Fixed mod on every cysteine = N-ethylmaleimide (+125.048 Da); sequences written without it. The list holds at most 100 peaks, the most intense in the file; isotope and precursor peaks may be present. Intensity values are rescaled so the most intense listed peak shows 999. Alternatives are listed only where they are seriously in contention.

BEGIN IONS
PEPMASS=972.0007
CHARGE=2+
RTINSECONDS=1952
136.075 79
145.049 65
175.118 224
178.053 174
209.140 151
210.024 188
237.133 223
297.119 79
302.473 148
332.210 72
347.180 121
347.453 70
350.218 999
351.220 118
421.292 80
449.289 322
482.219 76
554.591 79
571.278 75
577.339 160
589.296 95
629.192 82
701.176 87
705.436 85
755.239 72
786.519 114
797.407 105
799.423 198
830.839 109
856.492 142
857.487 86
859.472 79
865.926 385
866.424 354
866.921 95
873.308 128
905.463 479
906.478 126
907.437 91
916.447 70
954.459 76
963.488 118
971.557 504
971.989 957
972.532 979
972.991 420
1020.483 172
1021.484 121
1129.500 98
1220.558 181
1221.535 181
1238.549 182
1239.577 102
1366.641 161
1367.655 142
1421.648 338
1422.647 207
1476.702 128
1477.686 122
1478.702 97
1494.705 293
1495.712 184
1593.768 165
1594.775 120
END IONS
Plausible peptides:
  LVHVQKW[Dioxidation]DGQETTLTR: fairly confident, 90%
Molecular formula: C84H135N25O28
Theoretical neutral mass: 1941.9908 Da
Precursor error: -2.1 ppm
Explained intensity: 50%
Bond coverage: 8 of 15
From protein: Fatty acid-binding protein, heart (Fabp3, P07483)
Residues: 92-107
Organism: Rattus norvegicus
Observed mass: 1941.987 Da
Labelled peaks:
ion	m/z
b3	350.218
y8	905.463
y14++	865.926
y14++ isotope	866.424
b4	449.289
y12	1494.705
y1	175.118
internal-VH	237.133
y12 isotope	1495.712
y10	1238.549
y10-NH3	1221.535
y10-H2O	1220.558
y9	1020.483
y13	1593.768
y11	1366.641
b5	577.339
internal-VH-CO	209.140
y11 isotope	1367.655
y12-H2O	1476.702
b7-NH3	906.478
y12-NH3	1477.686
y9 isotope	1021.484
y13 isotope	1594.775
b3 isotope	351.220
parent-NH3++	963.488
y13++	797.407
y14++ 2nd isotope	866.921
b6	705.436
a4	421.292
b3-H2O	332.210

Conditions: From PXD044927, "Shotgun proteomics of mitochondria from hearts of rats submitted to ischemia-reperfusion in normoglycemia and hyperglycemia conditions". Material from Rattus norvegicus was analysed. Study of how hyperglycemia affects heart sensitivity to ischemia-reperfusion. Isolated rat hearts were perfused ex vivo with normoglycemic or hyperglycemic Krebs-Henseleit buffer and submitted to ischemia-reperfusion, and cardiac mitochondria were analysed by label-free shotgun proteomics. Sample conditions: material: cardiac mitochondria; treatment: ex vivo ischemia-reperfusion; medium: hyperglycemic Krebs-Henseleit buffer. The digest was prepared with trypsin. Source instrument: Q Exactive HF.